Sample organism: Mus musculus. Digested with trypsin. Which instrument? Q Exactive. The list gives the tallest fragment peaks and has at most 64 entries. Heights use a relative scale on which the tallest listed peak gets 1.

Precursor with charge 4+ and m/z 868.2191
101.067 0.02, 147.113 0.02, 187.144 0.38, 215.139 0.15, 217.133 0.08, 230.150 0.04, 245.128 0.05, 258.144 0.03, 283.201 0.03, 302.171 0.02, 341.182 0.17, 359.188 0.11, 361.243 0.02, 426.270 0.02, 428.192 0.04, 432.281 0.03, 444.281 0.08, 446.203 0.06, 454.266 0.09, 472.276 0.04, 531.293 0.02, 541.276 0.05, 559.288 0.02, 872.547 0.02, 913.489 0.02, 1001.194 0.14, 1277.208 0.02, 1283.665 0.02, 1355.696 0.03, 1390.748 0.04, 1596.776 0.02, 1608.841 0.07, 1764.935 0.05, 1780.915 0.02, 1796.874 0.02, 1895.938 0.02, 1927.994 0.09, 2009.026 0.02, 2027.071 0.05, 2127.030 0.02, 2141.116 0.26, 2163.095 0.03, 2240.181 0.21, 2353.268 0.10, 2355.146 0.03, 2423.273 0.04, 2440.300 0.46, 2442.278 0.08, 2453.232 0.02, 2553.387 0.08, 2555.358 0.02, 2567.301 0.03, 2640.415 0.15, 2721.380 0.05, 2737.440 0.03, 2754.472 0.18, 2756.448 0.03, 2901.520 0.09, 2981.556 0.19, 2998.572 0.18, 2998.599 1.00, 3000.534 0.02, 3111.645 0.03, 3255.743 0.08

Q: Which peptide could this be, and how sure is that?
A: TISGIPFNSISLVNVYRPGVHC[Carbamidomethyl]ADVEVIATLK
Confidence: 99%

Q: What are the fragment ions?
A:
- y(1), 147.113
- y(3), 361.243
- y(4), 432.281
- y(8), 872.547
- y(12), 1355.696
- y(15), 1608.841
- y(16), 1764.935
- y(17), 1927.994
- y(18), 2027.071
- y(19), 2141.116
- y(20), 2240.181
- y(21), 2353.268
- y(22), 2440.300
- y(23), 2553.387
- y(24), 2640.415
- y(25), 2754.472
- y(26), 2901.520
- y(27), 2998.572
- y(28), 3111.645
- y(30), 3255.743
- b(2), 215.139
- b(3), 302.171
- b(4), 359.188
- b(5), 472.276
- y(22)-17, 2423.273
- y(25)-17, 2737.440
- y(27)-17, 2981.556
- b(4)-18, 341.182
- b(5)-18, 454.266
- a(2), 187.144
- a(5), 444.281
- int(PF-28), 217.133
- int(PF), 245.128
- int(ISG), 258.144
- int(LVNV), 426.270
- int(PFNS), 446.203
- int(PFNSI), 559.288